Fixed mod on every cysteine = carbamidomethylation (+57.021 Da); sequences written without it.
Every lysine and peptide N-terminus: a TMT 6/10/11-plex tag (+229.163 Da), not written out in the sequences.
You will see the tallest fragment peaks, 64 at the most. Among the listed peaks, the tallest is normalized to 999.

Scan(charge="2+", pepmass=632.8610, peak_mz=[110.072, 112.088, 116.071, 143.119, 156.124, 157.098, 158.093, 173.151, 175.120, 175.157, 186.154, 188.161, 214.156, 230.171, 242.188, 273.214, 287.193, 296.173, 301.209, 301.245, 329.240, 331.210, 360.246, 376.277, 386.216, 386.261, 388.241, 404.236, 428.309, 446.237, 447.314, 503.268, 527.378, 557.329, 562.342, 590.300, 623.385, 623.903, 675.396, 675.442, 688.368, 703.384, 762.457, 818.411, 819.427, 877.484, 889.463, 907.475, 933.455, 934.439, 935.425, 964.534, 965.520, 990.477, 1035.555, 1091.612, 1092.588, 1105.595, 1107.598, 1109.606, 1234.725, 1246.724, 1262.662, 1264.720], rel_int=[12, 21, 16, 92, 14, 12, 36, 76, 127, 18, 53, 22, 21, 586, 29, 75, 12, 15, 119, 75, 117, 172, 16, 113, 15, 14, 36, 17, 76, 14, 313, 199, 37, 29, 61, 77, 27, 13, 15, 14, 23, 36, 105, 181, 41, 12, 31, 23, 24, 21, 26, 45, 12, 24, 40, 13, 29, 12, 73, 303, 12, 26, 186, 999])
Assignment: ASDSIDAK [99%]
PTMs: only the fixed ones; Calculated mass: 1263.7076 Da; Mass error: -0.1 ppm; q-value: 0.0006; Protein match: Putative sedoheptulose 7-phosphate isomerase (gmhA, Q7WXP4); Organism: Cupriavidus necator; Neutral mass: 1263.707 Da
Annotation: y1 = 376.277 | y2 = 447.314 | y3 = 562.342 | y5 = 762.457 | y6 = 877.484 | b1 = 301.209 | b2 = 388.241 | b3 = 503.268 | b4 = 590.300 | b5 = 703.384 | b6 = 818.411 | a1 = 273.214 | a2 = 360.246 | p = 1264.720 | cleaved tag = 230.171

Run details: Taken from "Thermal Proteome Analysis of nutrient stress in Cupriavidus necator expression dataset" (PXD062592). This one is from Cupriavidus necator H16. Experimental condition: strain: H16; material: cells. Proteins were digested with trypsin. The spectra were recorded on Q Exactive. Charge deconvolution was applied to those fragments whose charge was readable.